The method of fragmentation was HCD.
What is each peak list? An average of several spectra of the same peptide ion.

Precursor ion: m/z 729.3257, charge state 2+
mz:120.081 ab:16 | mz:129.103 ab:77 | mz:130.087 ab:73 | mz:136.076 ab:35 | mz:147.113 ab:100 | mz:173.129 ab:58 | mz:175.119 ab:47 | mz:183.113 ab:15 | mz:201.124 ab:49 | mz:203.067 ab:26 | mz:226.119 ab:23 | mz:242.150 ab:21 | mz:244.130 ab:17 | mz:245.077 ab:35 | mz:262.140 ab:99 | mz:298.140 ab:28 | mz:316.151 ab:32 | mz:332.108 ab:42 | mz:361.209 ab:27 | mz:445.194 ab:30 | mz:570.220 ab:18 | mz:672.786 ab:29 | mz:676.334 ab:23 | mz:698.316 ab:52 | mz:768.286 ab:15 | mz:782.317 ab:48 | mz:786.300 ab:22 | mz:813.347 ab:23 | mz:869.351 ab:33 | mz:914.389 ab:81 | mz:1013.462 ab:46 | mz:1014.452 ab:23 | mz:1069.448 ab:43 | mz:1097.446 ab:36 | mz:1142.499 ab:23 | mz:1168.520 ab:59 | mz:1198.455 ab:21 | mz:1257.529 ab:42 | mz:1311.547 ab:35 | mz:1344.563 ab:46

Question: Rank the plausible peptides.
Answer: LSDEVTDSPMVDK plus a sodium ion in place of a proton (+21.982 Da), site not determined
Confidence: confident

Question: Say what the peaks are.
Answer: y1 147.113, y2 262.140, y3 361.209, y6 676.334, y7 813.347, y8 914.389, y9 1013.462, y10 1142.499, y11 1257.529, y12 1344.563, y12 2+ 672.786, b2 201.124, b3 316.151, b4 445.194, b7 782.317, b8 869.351, b10 1097.446, b12 1311.547, y1-H2O 129.103, y1-NH3 130.087, y2-H2O 244.130, b2-H2O 183.113, b3-H2O 298.140, a2 173.129, a10 1069.448, int SD 203.067, int DE 245.077, int SDE 332.108, y9 13C 1014.452

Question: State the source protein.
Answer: MltA-interacting protein (mipA, P0A908), residues 222 to 234.

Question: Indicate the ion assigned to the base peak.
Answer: The peak at m/z 147.113 is assigned to y1, which represents the last residue (K), charge 1+.

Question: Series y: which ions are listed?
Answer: y1, y2, y3, y6, y7, y8, y9, y10, y11 and y12.

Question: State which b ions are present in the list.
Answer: b2, b3, b4, b7, b8, b10 and b12.